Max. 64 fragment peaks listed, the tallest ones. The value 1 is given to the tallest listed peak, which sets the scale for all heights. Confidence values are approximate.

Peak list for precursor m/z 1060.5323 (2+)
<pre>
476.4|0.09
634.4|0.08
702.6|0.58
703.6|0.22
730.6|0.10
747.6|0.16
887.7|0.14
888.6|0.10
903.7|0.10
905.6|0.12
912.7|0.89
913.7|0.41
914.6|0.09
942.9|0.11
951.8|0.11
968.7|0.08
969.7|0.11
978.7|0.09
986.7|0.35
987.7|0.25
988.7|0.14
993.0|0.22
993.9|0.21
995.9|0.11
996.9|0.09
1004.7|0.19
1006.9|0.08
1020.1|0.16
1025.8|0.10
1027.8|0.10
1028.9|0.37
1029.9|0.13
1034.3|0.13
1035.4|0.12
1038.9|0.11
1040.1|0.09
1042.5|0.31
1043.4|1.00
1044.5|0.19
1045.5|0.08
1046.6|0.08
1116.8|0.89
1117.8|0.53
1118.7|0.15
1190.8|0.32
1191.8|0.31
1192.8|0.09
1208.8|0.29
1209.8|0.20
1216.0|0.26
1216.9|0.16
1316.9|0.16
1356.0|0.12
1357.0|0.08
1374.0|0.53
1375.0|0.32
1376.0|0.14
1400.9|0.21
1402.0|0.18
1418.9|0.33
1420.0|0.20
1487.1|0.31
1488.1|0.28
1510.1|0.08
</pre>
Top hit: AFSDNVLGTVGM(ox)PLPETEVK
P(correct): 0.90
Modifications: oxidation on M12
Molecular formula: C93H150N22O32S
Error: -0.3 ppm
Share of listed intensity explained: 62%
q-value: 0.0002
Protein match: AMP-dependent synthetase/ligase domain-containing protein (SELMODRAFT_76207, D8QS48)
Organism: Selaginella moellendorffii
Identified fragments:
<pre>
476.4|0.09 <y4>
634.4|0.08 <b6>
702.6|0.58 <y6>
703.6|0.22 <y6 isotope>
730.6|0.10 <b7-NH3>
747.6|0.16 <b7>
887.7|0.14 <b9-H2O>
888.6|0.10 <?>
903.7|0.10 <?>
905.6|0.12 <b9>
912.7|0.89 <y8>
913.7|0.41 <y8 isotope>
914.6|0.09 <?>
942.9|0.11 <?>
951.8|0.11 <y18++>
968.7|0.08 <?>
969.7|0.11 <?>
978.7|0.09 <?>
986.7|0.35 <b10-H2O>
987.7|0.25 <?>
988.7|0.14 <?>
993.0|0.22 <?>
993.9|0.21 <?>
995.9|0.11 <?>
996.9|0.09 <?>
1004.7|0.19 <b10>
1006.9|0.08 <?>
1020.1|0.16 <?>
1025.8|0.10 <?>
1027.8|0.10 <?>
1028.9|0.37 <?>
1029.9|0.13 <?>
1034.3|0.13 <?>
1035.4|0.12 <?>
1038.9|0.11 <?>
1040.1|0.09 <?>
1042.5|0.31 <?>
1043.4|1.00 <?>
1044.5|0.19 <?>
1045.5|0.08 <?>
1046.6|0.08 <?>
1116.8|0.89 <y10>
1117.8|0.53 <y10 isotope>
1118.7|0.15 <?>
1190.8|0.32 <b12-H2O>
1191.8|0.31 <?>
1192.8|0.09 <?>
1208.8|0.29 <b12>
1209.8|0.20 <b12 isotope>
1216.0|0.26 <y11>
1216.9|0.16 <y11 isotope>
1316.9|0.16 <y12>
1356.0|0.12 <y13-H2O>
1357.0|0.08 <y13-H2O isotope>
1374.0|0.53 <y13>
1375.0|0.32 <y13 isotope>
1376.0|0.14 <?>
1400.9|0.21 <b14-H2O>
1402.0|0.18 <b14-H2O isotope>
1418.9|0.33 <b14>
1420.0|0.20 <b14 isotope>
1487.1|0.31 <y14>
1488.1|0.28 <y14 isotope>
1510.1|0.08 <?>
</pre>

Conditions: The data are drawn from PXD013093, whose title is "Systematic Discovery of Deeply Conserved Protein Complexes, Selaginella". The sample is from Selaginella moellendorffii. Digestion was done with trypsin. Measured on Orbitrap Fusion Lumos. MS2 resolution: low (0.5 m/z tolerance).